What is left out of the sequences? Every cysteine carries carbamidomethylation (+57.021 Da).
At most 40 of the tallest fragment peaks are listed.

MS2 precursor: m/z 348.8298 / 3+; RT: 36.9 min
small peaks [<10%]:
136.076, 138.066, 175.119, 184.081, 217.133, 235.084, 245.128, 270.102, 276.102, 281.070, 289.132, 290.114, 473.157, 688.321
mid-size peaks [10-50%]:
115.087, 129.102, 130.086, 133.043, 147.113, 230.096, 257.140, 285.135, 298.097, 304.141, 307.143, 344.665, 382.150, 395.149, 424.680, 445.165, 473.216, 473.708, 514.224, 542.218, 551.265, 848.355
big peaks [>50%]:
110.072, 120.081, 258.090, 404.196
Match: VPCHFPCK (confident)
Calculated monoisotopic mass: 1043.4681 Da
Precursor mass error: -0.5 ppm
Matched intensity: 83%
Bond coverage: 6 of 7
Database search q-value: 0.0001
Residues whose order the peaks leave open: V1-P2
Peak annotations:
H immonium	110.072
F immonium	120.081
y1-H2O	129.102
y1-NH3	130.086
C(cam) immonium	133.043
y1	147.113
int FP-CO	217.133
int PC-CO	230.096
int FP	245.128
int HF-CO	257.140
int PC	258.090
int CH-CO	270.102
int HF	285.135
y2-H2O	289.132
y2-NH3	290.114
int CH	298.097
y2	307.143
y5²⁺	344.665
int PCH	395.149
y3	404.196
y6²⁺	424.680
int CHF	445.165
int PCHF	542.218
y4	551.265
y5	688.321
y6	848.355

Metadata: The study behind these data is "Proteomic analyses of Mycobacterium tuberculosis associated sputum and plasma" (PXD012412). Species listed for the study: Mycobacterium tuberculosis and Homo sapiens. Recorded for this sample: extract: FASP tryptic digest. Digested with trypsin. Setup: Q Exactive, HCD.